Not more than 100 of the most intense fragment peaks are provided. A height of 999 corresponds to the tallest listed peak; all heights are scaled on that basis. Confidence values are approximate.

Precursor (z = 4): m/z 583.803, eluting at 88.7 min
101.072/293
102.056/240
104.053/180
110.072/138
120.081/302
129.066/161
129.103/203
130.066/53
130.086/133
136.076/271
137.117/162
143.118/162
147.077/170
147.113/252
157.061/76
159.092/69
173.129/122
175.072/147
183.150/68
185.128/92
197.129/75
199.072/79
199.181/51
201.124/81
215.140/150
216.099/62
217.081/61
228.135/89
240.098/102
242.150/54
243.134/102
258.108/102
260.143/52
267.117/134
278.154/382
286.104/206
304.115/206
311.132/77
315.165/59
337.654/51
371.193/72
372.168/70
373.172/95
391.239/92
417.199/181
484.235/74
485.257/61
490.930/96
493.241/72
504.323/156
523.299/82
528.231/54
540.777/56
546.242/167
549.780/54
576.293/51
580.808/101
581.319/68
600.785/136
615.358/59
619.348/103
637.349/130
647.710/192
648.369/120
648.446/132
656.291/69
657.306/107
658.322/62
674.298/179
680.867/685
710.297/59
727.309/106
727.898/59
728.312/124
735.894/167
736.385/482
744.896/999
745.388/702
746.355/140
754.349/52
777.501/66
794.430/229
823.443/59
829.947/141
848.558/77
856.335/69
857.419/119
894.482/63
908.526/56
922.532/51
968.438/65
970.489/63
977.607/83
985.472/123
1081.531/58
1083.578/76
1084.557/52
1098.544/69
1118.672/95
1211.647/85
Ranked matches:
  SSEIEQAVQSLDRNGVDLLMK: 0.99
Mods: none; Formula: C97H166N28O36S; Theoretical neutral mass: 2331.1740 Da; Intensity explained: 58%; Cleavages seen: 16 of 20; From protein: Actin-related protein 2/3 complex subunit 5-like protein (ARPC5L, Q9BPX5); Residues: 90-110; Organism: Homo sapiens; Neutral mass: 2331.183 Da; Residues the ladder does not order: R13-V16
Peak annotations: 147.113 y1, 278.154 y2, 391.239 y3, 504.323 y4, 619.348 y5, 523.299 y9++, 580.808 y10++, 637.349 y11++, 680.867 y12++, 744.896 y13++, 794.430 y14++, 829.947 y15++, 175.072 b2, 304.115 b3, 417.199 b4, 546.242 b5, 674.298 b6, 857.419 b16++, 129.103 y1-H2O, 130.086 y1-NH3, 260.143 y2-H2O, 735.894 y13-H2O++, 736.385 y13-NH3++, 157.061 b2-H2O, 286.104 b3-H2O, 528.231 b5-H2O, 656.291 b6-H2O, 728.312 b7-NH3, 147.077 a2, 173.129 internal SL-CO, 199.072 internal SE-H2O, 201.124 internal SL, 215.140 internal EI-CO, 216.099 internal QS, 217.081 internal SE, 228.135 internal VQ, 240.098 internal EQ-H2O, 243.134 internal EI, 258.108 internal EQ, 315.165 internal VQS, 371.193 internal IEQ, 101.072 imm Q, 102.056 imm E, 104.053 imm M

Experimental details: The sample derives from Homo sapiens. Recorded for this sample: extract: whole proteome; method: triplex SILAC (light/medium/heavy), basic reversed-phase fractionation, Q Exactive; silac mix: light DMSO, medium lenalidomide 1 uM, heavy lenalidomide 10 uM; fraction: 11. Cleaved with trypsin. Note that fragmentation was by HCD.